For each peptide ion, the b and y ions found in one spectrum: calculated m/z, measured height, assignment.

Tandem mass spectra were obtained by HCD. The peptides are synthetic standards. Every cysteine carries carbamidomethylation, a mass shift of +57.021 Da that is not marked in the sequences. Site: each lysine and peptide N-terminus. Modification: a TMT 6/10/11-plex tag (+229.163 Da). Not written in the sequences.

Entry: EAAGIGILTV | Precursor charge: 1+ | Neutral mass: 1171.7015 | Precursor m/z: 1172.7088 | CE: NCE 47
m/z,Relative,Ion
359.213,100,b1
430.250,71,b2
558.308,67,b4
501.287,53,b3
728.414,11,b6
671.393,10,b5
219.134,2,y2
//

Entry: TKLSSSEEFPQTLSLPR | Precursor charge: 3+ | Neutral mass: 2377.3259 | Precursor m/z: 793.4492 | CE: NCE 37
m/z,Relative,Ion
660.874,100,b8^2
911.531,71,y8
596.353,49,b7^2
734.408,49,b9^2
686.420,25,y6
272.172,18,y2
814.478,18,y7
1058.599,17,y9
472.288,15,y4
1320.741,14,b8
531.832,13,b6^2
585.372,12,y5
175.119,11,y1
444.800,11,b4^2
488.316,11,b5^2
344.742,9,b2^2
401.284,9,b3^2
1187.642,9,y10
846.964,8,b11^2
1467.810,8,b9
456.269,7,y8^2
1191.698,7,b7
1102.614,6,b16^2
385.256,5,y3
1403.717,5,y12
1577.781,5,y14
331.218,4,b1
688.476,4,b2
782.935,4,b10^2
801.560,4,b3
1316.684,4,y11
1490.749,4,y13
897.488,3,b12^2
1024.565,3,y16^2
975.624,2,b5
997.546,2,b14^2
1062.656,2,b6
1690.865,2,y15
529.803,1,y9^2
//

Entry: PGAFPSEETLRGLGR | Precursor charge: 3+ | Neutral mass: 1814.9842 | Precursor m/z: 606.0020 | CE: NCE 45
m/z,Relative,Ion
455.282,100,b3
602.350,67,b4
175.119,45,y1
402.246,40,y4
384.244,37,b2
607.828,16,y11^2
386.743,11,y7^2
451.264,10,y8^2
1214.649,10,y11
232.140,9,y2
786.435,9,b6
915.477,7,b7
558.347,4,y5
681.362,4,y12^2
1044.520,4,b8
772.479,3,y7
821.444,3,b14^2
901.521,3,y8
279.677,2,y5^2
327.223,2,b1
336.219,2,y6^2
515.786,2,y9^2
671.431,2,y6
716.881,2,y13^2
1030.564,2,y9
1117.596,2,y10
1145.568,2,b9
736.391,1,b12^2
//

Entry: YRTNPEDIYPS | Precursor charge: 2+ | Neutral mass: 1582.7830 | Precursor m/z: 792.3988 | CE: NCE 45
m/z,Relative,Ion
553.277,100,b7^2
203.103,77,y2
1105.548,36,b7
495.764,18,b6^2
393.234,9,b1
549.335,7,b2
764.425,7,b4
990.521,7,b6
650.382,4,b3
431.243,3,b5^2
366.166,2,y3
609.819,2,b8^2
1218.632,1,b8
//